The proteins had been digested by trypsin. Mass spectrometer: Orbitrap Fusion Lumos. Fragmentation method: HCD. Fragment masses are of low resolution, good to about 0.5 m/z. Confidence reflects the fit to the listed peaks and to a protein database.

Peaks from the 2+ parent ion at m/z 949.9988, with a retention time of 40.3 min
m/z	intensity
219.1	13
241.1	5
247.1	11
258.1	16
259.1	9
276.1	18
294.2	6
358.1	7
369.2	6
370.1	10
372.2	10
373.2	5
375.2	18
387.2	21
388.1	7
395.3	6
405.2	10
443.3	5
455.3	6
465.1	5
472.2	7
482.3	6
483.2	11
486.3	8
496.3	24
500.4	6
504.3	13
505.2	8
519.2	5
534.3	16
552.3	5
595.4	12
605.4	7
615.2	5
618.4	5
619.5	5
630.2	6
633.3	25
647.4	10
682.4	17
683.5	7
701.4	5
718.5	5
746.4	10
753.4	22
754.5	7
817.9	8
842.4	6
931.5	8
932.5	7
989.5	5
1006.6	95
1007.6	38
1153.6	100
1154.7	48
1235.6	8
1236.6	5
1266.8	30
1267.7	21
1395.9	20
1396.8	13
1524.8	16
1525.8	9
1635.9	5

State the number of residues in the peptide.
A total of 17 residues.

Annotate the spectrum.
y(11) at 1153.6, y(10) at 1006.6, y(11) 13C at 1154.7, y(10) 13C at 1007.6, y(12) at 1266.8, b(5) at 633.3, y(4) at 496.3, y(7) at 753.4, y(12) 13C at 1267.7, y(13) at 1395.9, y(2)-H2O at 276.1, b(3) at 375.2, y(6) at 682.4, y(14) at 1524.8, b(4) at 504.3, y(13) 13C at 1396.8, a(2) at 219.1, y(5) at 595.4, b(2) at 247.1, b(6) at 746.4, y(14) 13C at 1525.8, b(4)-H2O at 486.3, y(9)-H2O at 931.5, y(6) 13C at 683.5, y(7) 13C at 754.5, b(3)-NH3 at 358.1, a(5) at 605.4, y(2) at 294.2, y(3) at 395.3, y(15)-NH3 at 1635.9, b(5)-H2O at 615.2, y(10)-NH3 at 989.5, a(6) at 718.5

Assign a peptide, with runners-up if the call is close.
* VFQEEIFGPVASVTTFK | very high

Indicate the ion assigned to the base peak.
That's y(11) at m/z 1153.6, in other words the last 11 residues (FGPVASVTTFK), charge 1+.